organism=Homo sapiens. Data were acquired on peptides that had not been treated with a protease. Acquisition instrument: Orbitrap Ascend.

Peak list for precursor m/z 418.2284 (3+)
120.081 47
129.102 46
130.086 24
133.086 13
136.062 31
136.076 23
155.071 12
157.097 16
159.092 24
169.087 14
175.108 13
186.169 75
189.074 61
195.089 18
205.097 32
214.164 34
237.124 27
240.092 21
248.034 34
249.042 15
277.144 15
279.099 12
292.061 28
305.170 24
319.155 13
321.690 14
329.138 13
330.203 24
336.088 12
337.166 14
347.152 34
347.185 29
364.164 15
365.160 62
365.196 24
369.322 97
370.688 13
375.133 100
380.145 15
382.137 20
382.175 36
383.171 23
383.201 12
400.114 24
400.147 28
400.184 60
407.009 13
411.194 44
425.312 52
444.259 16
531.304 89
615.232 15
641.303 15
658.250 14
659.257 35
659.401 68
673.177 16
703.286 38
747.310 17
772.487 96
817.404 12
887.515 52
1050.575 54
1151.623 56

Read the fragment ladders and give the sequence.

Precursor neutral mass is 1251.663 Da (m/z 418.2284, charge state 3+).

y ions in order from the C-terminus, measured from water plus a proton (19.018):
y1 205.097: +186.079 = W
y ion 531.304: +326.207 = a gap (residues unknown)
y ion 659.401: +128.097 = K
y ion 772.487: +113.086 = L/I
y ion 887.515: +115.028 = D
y ion 1050.575: +163.060 = Y
y ion 1151.623: +101.048 = T
Subtracting the last y ion from MH+: 101.05 = T

Reading, N- to C-terminus: TTYDLK{326.207}W (unresolved stretches are given as masses). Mass does not tell L from I, so L stands for either.

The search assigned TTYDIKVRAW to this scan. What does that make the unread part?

326.207: VRA, 326.207 by calculation
The peptide's calculated mass is 1251.661 Da.

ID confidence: near certain
What each peak is: 136.08: Y immonium, 159.09: W immonium, 175.11: a2, 205.10: y1, 321.69: y5-NH3^2, 330.20: y5^2, 380.15: int TYD, 444.26: y7^2, 531.30: y4, 659.40: y5, 772.49: y6, 887.52: y7, 1050.58: y8, 1151.62: y9